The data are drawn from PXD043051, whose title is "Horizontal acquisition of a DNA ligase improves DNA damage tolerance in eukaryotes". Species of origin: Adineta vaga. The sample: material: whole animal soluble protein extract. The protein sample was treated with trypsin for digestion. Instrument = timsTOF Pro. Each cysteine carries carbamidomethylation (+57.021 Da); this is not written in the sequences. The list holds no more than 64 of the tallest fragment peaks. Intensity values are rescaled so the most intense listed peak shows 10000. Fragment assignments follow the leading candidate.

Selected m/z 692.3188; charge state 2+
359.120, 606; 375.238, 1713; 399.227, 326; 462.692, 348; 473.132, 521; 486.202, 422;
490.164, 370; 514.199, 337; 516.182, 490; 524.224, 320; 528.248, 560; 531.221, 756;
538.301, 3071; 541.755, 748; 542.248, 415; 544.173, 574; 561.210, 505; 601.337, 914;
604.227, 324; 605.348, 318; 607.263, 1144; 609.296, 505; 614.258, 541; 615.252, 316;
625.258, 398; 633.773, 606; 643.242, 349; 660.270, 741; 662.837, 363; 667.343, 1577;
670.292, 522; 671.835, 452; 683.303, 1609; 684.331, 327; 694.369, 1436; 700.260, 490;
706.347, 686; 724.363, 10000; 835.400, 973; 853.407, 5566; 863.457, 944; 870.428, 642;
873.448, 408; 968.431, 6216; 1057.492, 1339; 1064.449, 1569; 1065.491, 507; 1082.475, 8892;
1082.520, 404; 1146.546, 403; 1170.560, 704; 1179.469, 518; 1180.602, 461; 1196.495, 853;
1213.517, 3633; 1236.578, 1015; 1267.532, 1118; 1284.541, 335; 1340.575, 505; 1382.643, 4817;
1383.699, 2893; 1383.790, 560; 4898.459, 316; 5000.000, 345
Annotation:
359.12 internal NDE
375.24 y3
490.16 internal MNDE
514.20 b5-NH3
531.22 b5
538.30 y4
607.26 y10++
633.77 y11-H2O++
643.24 b6-NH3
660.27 b6
667.34 y5
683.30 precursor-H2O++
700.26 b7-NH3
706.35 y6-H2O
724.36 y6
835.40 y7-H2O
853.41 y7
968.43 y8
1064.45 y9-H2O
1082.48 y9
1196.50 y10-NH3
1213.52 y10
1267.53 y11-NH3
1284.54 y11
Interpretation: VAMNDEGEYSIR
Probability: 99%
Mods: none
Elemental formula: C57H90N16O22S
Monoisotopic mass: 1382.6136 Da
Precursor neutral mass: 1382.623 Da
Order not fixed by the main ion series: S10-R12